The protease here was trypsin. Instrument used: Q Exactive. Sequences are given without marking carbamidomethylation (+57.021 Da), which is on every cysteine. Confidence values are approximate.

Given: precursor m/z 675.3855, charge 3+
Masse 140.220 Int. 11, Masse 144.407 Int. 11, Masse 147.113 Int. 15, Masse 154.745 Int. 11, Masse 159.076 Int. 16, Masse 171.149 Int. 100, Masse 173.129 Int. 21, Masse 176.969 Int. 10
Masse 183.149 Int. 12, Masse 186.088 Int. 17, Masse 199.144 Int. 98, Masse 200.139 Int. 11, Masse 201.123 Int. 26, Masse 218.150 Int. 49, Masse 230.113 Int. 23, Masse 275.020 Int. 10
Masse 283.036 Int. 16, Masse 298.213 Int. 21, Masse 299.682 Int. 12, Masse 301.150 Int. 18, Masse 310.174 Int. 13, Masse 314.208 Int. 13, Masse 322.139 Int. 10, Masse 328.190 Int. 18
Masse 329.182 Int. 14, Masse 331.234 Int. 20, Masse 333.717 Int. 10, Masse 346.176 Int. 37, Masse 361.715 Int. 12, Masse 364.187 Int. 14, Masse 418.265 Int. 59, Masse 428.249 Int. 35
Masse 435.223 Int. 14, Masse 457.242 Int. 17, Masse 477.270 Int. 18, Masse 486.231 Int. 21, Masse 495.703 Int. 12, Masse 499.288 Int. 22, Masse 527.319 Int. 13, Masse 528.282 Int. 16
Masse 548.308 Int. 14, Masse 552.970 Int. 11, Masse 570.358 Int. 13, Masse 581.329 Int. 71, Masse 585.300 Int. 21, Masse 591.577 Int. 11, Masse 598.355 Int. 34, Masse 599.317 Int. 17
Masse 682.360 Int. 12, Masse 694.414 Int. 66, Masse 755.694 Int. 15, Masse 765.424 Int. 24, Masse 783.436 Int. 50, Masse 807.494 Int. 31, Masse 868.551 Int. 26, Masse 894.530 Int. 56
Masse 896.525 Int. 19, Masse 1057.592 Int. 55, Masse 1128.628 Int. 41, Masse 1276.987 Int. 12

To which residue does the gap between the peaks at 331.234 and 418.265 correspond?
Subtraction gives 87.031, which matches the residue mass of serine (S) (87.032).

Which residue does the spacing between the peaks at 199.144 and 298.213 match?
The match is valine (V): gap 99.069, residue mass 99.068.

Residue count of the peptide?
The peptide has 20 residues.

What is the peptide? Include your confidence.
VVVTGAAGQIAYSLLYSIAK [99%]

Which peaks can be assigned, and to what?
- 147.113: y(1)
- 159.076: internal TG
- 171.149: a(2)
- 186.088: internal GQ
- 199.144: b(2)
- 200.139: y(2)-H2O
- 201.123: y(2)-NH3
- 218.150: y(2)
- 230.113: internal TGA
- 298.213: b(3)
- 301.150: internal TGAA
- 314.208: y(3)-NH3
- 322.139: internal AYS
- 329.182: internal VTGA
- 331.234: y(3)
- 346.176: internal YSL-H2O
- 364.187: internal YSL
- 418.265: y(4)
- 435.223: internal IAYS
- 477.270: internal YSLL
- 527.319: b(6)
- 570.358: a(7)
- 581.329: y(5)
- 598.355: b(7)
- 694.414: y(6)
- 765.424: b(9)-H2O
- 783.436: b(9)
- 807.494: y(7)
- 894.530: y(8)
- 896.525: b(10)
- 1057.592: y(9)
- 1128.628: y(10)

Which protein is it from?
Malate dehydrogenase (MDH1, A0A671TE49), residues 25 to 44.

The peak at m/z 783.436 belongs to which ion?
Peak at m/z 783.436, assigned b(9): the first 9 residues (VVVTGAAGQ), charge 1+.

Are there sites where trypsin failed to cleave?
Zero.

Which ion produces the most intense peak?
The ion at m/z 171.149 is a(2), corresponding to the first 2 residues (VV), charge 1+, minus CO.